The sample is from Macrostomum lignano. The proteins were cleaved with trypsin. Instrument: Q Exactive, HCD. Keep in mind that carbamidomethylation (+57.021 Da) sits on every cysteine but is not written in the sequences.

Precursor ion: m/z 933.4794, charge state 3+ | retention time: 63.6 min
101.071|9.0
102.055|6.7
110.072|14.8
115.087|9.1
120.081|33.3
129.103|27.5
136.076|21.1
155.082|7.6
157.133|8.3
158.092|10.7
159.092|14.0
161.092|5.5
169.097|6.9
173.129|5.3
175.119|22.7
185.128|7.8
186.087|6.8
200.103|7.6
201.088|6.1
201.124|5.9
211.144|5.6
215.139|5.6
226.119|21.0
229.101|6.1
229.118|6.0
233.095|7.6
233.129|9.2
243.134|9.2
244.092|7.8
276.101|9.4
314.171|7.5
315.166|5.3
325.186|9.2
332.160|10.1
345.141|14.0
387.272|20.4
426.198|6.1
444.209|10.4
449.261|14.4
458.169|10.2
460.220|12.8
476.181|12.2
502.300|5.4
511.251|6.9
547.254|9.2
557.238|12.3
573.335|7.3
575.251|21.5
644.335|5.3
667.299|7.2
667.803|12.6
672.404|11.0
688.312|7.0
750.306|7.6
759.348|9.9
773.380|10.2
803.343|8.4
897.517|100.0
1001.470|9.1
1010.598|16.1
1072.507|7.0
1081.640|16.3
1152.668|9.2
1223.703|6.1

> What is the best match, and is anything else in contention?
1) MTGADVPMPYAQALEAAALPQVADIVR [0.99]

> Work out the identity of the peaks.
101.071 imm(Q) | 102.055 imm(E) | 136.076 imm(Y) | 157.133 internal-AL-CO | 158.092 y1-NH3 | 175.119 y1 | 185.128 internal-AL | 200.103 internal-AQ | 201.088 internal-EA | 201.124 internal-DI-CO | 211.144 internal-LP | 215.139 internal-LE-CO | 226.119 internal-PQ | 229.101 internal-PM | 229.118 internal-DI | 233.095 b2 | 243.134 internal-LE | 244.092 internal-GAD | 314.171 internal-ALE | 325.186 internal-PQV | 332.160 internal-PYA | 345.141 internal-TGAD | 387.272 y3 | 449.261 y8 2+ | 458.169 b5-H2O | 460.220 internal-PYAQ | 476.181 b5 | 502.300 y4 | 511.251 internal-PQVAD | 547.254 a6 | 557.238 b6-H2O | 573.335 y5 | 575.251 b6 | 672.404 y6 | 688.312 internal-PMPYAQ | 803.343 b8 | 897.517 y8 | 1010.598 y9 | 1081.640 y10 | 1152.668 y11 | 1223.703 y12

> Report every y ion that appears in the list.
y1, y3, y4, y5, y6, y8, y9, y10, y11 and y12.

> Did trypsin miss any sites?
Missed cleavages: none.

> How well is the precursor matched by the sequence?
Computed m/z 933.4787, giving +0.7 ppm error.

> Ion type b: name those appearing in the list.
b2, b5, b6 and b8.